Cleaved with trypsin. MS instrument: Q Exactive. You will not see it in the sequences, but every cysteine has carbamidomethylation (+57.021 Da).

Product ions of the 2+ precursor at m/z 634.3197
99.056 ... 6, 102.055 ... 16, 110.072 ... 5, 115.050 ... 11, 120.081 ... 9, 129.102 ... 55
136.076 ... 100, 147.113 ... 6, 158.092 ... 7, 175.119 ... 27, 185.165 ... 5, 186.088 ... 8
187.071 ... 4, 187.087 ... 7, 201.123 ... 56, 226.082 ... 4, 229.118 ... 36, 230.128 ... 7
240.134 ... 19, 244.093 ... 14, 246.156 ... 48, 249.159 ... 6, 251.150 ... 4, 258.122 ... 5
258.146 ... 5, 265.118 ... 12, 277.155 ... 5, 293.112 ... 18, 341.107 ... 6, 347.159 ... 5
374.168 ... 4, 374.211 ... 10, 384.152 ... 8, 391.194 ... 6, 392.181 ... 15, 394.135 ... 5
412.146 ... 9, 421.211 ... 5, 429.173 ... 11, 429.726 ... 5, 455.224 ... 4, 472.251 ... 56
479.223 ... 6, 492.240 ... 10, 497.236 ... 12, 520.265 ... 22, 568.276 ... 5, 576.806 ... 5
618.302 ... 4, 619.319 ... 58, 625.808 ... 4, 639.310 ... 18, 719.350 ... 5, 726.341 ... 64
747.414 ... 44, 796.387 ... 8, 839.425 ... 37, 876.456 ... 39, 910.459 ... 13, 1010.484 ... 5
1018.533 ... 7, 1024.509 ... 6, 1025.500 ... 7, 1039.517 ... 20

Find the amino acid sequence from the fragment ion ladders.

The uncharged mass of the precursor at m/z 634.3197 (2+) is 1266.625 Da.

In the y series, reading runs from the C-terminus and begins at water plus a proton (19.018):
y1 175.119: +156.101 = R
y2 246.156: +71.037 = A
y4 472.251: +226.095 = a gap that may be E + P (this step gives no order)
y5 619.319: +147.068 = F
y6 747.414: +128.095 = K
y7 876.456: +129.042 = E
y8 1039.517: +163.061 = Y
Step from the final y ion to the whole peptide (MH+): 228.12 = a gap that may be D + L/I, or E + V (this step gives no order)

In the b series, reading runs from the N-terminus and begins at a proton (1.007):
b2 229.118: +228.111 = a gap that may be D + L/I, or E + V, or M + P (this step gives no order)
b3 392.181: +163.063 = Y
b? 796.387: +404.206 = a gap of unknown composition

What the steps support is [228.111]YEKF[226.095]AR; they leave the rest open.

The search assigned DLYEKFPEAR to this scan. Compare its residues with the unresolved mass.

The gap of 228.111 is DL, calculated 228.111.
The gap of 226.095 is PE, calculated 226.095.
Calculated mass 1266.624 Da; observed 1266.625 Da.

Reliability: very high, 99%
Matched peaks:
102.055 Imm-E
120.081 Imm-F
136.076 Imm-Y
158.092 y1-NH3
175.119 y1
201.123 a2
229.118 b2
240.134 internal EK-H2O
246.156 y2
249.159 internal LY-CO
258.146 internal EK
265.118 internal YE-CO
277.155 internal LY
293.112 internal YE
374.168 b3-H2O
374.211 y6(2+)
392.181 b3
421.211 internal YEK
429.726 y7-H2O(2+)
455.224 y4-NH3
472.251 y4
520.265 y8(2+)
568.276 internal YEKF
576.806 y9(2+)
619.319 y5
625.808 prec-NH3(2+)
747.414 y6
796.387 b6
876.456 y7
1039.517 y8
Another precursor seems to contribute: GGENALSFTSER/2 at m/z 634.30, with b2 115.050, b3 244.093, y3 391.194, b5 429.173, y4 492.240, y5 639.310, y6 726.341, y7 839.425, y8 910.459, y9 1024.509